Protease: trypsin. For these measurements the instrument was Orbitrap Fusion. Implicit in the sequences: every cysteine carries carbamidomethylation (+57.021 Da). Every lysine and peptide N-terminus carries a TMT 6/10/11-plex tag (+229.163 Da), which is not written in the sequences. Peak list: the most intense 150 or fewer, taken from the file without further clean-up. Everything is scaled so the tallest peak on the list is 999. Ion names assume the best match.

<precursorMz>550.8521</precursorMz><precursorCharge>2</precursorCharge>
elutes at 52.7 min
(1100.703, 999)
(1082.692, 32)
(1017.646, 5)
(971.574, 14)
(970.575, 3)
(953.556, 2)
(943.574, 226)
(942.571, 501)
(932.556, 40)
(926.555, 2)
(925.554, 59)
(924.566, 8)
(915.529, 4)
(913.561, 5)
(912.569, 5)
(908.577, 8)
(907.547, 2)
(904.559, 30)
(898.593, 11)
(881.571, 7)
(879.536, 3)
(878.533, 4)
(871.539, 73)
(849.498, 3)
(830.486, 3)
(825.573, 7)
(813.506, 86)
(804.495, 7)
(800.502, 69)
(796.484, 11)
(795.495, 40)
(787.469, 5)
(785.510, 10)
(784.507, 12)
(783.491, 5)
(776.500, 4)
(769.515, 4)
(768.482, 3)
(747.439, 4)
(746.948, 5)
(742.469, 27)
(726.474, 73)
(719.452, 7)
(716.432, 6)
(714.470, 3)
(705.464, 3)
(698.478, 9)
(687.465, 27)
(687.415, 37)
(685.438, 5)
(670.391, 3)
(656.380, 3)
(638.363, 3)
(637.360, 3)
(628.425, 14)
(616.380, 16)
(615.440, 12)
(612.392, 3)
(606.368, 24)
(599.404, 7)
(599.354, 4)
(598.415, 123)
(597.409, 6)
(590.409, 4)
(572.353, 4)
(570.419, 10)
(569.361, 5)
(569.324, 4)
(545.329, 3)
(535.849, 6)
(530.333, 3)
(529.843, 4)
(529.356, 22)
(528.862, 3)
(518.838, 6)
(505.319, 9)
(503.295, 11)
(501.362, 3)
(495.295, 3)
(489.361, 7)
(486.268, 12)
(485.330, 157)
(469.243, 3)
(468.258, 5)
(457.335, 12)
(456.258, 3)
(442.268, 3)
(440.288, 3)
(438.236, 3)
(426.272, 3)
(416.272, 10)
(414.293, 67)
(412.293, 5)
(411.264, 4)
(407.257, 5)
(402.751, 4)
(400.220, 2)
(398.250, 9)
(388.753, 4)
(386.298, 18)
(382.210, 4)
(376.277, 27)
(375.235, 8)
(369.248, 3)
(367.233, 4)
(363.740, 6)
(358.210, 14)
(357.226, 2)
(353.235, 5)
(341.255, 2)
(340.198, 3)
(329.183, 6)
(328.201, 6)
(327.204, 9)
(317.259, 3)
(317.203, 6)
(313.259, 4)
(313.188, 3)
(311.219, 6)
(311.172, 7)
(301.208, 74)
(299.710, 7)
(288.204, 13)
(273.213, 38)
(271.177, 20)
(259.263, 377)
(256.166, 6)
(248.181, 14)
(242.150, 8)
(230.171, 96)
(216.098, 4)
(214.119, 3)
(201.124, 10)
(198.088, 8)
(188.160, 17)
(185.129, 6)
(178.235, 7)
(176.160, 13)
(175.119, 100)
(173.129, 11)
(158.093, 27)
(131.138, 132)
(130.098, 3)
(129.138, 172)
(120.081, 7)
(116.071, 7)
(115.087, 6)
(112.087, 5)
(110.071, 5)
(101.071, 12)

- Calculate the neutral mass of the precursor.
  Neutral mass: 1099.690 Da; formula: (m/z − 1.00728) × 2.

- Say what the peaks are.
  175.119 = y1 +R; 288.204 = y2 +L; 375.235 = y3 +S; 503.295 = y4 +Q; 616.380 = y5 +I; 687.415 = y6 +A; 800.502 = y7 +L; 301.208 = b1 +A; 414.293 = b2 +L; 485.330 = b3 +A; 598.415 = b4 +I; 726.474 = b5 +Q; 813.506 = b6 +S; 158.093 = y1-NH3; 271.177 = y2-NH3; 357.226 = y3-H2O; 358.210 = y3-NH3; 486.268 = y4-NH3; 599.354 = y5-NH3; 670.391 = y6-NH3; 795.495 = b6-H2O; 796.484 = b6-NH3; 908.577 = b7-H2O; 273.213 = a1; 386.298 = a2; 457.335 = a3; 570.419 = a4; 698.478 = a5; 785.510 = a6; 1100.703 = prec; 311.172 = int IQS-H2O; 313.188 = int AIQ; 329.183 = int IQS; 400.220 = int AIQS; 426.272 = int LAIQ; 442.268 = int IQSL; 101.071 = imm(Q); 112.087 = imm(R-NH3); 230.171 = intact tag; 129.138 = tag reporter; 131.138 = tag reporter

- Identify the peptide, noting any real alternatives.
  1. ALAIQSLR [99%]
Probably mixed in: SVIVNALR, 2+, precursor 550.85. Ions: 416.272 = b2; 529.356 = b3; 572.353 = y5; 628.425 = b4; 685.438 = y6; 742.469 = b5; 784.507 = y7